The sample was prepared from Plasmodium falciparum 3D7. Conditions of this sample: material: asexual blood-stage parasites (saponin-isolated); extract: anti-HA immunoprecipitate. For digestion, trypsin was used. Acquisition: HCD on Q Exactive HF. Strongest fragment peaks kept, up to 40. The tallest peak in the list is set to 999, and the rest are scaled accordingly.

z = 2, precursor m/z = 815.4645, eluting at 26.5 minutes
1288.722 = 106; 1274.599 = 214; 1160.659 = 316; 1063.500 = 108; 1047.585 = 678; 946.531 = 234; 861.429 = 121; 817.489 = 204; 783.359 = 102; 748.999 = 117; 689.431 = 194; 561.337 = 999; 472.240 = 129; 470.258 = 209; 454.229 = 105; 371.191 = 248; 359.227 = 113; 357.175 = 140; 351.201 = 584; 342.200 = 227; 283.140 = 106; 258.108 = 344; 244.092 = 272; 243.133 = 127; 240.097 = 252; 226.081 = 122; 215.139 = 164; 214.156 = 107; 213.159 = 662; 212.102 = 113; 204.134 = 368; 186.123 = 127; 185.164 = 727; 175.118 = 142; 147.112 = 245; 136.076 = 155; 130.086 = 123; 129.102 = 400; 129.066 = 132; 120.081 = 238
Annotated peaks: 147.112 y1 +K, 204.134 y2 +G, 351.201 y3 +F, 561.337 y5 +PI, 689.431 y6 +K, 817.489 y7 +Q, 946.531 y8 +E, 1047.585 y9 +T, 1160.659 y10 +L, 1288.722 y11 +Q, 213.159 b2 +VL, 342.200 b3 +E, 470.258 b4 +Q, 129.102 y1-H2O, 130.086 y1-NH3, 186.123 y2-H2O, 185.164 a2, 215.139 LT internal, 240.097 EQ-H2O internal, 243.133 LE internal, 258.108 EQ internal, 371.191 LEQ internal, 472.240 EQLT internal, 120.081 immonium F
Peptide candidates: {"VLEQLTEQKPIFGK": "99%"}
Modifications: none
Chemical formula: C75H124N18O22
Mass error: +0.4 ppm
Matched intensity: 78%
Organism: Plasmodium falciparum